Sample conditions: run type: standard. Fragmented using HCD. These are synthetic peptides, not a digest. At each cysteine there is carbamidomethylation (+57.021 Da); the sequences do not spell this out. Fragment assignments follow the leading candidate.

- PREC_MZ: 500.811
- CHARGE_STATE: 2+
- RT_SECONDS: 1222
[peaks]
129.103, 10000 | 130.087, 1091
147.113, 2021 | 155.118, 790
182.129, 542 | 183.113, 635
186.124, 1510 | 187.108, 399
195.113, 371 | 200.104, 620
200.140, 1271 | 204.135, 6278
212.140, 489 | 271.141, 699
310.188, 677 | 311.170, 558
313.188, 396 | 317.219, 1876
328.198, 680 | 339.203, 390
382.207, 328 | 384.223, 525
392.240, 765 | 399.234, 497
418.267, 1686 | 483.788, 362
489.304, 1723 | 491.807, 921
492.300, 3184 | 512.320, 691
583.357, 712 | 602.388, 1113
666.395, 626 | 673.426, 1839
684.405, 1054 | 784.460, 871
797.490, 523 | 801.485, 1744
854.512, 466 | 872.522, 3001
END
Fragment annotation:
- 129.103: y1-H2O
- 130.087: y1-NH3
- 147.113: y1
- 182.129: b2-H2O
- 183.113: b2-NH3
- 186.124: y2-H2O
- 187.108: y2-NH3
- 200.104: internal AQ
- 200.140: b2
- 204.135: y2
- 271.141: internal AQA
- 310.188: b3-H2O
- 311.170: b3-NH3
- 313.188: internal QAL
- 317.219: y3
- 328.198: b3
- 382.207: b4-NH3
- 384.223: internal AQAL
- 392.240: y8-H2O++
- 399.234: b4
- 418.267: y4
- 489.304: y5
- 491.807: precursor-H2O++
- 492.300: precursor-NH3++
- 512.320: b5
- 583.357: b6
- 602.388: y6
- 666.395: b7-H2O
- 673.426: y7
- 684.405: b7
- 784.460: y8-NH3
- 797.490: b8
- 801.485: y8
- 854.512: b9
- 872.522: y9
Putative peptide: KAQALATLGK (0.99)
Modifications: none | Monoisotopic mass: 999.6077 Da | Matched intensity: 96% | Bond coverage: 9 of 9